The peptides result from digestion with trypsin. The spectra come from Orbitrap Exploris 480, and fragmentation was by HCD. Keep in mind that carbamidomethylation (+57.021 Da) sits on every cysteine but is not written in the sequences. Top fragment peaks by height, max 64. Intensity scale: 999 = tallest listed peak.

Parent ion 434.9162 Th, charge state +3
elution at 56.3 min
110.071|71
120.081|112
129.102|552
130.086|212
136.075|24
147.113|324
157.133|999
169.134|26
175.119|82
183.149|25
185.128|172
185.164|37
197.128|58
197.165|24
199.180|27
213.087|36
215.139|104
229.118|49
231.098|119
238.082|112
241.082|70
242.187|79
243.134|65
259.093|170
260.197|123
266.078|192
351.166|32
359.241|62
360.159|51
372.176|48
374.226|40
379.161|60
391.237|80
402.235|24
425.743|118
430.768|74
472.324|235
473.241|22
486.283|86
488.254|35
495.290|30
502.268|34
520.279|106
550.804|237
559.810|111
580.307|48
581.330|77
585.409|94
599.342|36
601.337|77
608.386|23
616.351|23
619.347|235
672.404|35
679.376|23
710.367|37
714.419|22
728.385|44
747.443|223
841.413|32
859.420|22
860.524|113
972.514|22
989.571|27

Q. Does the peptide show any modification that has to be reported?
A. No, none to report.

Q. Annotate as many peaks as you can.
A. 129.102: y1-H2O, 130.086: y1-NH3, 147.113: y1, 157.133: a2, 185.128: b2, 215.139: internal IE-CO, 229.118: internal VE, 231.098: internal EE-CO, 241.082: internal EE-H2O, 242.187: y2-H2O, 243.134: internal IE, 259.093: internal EE, 260.197: y2, 360.159: internal VEM, 372.176: internal IEE, 374.226: y6²⁺, 391.237: y3, 430.768: y7²⁺, 473.241: internal VEML, 486.283: y8-H2O²⁺, 488.254: internal KVEM, 495.290: y8²⁺, 502.268: y4-H2O, 520.279: y4, 550.804: y9-H2O²⁺, 559.810: y9²⁺, 601.337: y5-H2O, 616.351: y10²⁺, 619.347: y5, 747.443: y6, 860.524: y7, 989.571: y8

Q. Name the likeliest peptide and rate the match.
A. AIEEIKVEMLK
Conf.: confident, 99%

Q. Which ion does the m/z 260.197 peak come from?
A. The peak at m/z 260.197 is y2: the last 2 residues (LK), charge 1+.

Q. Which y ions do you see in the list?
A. y1, y2, y3, y4, y5, y6, y7, y8, y9 and y10.

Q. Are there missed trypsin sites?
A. 1, on the C-terminal side of K6.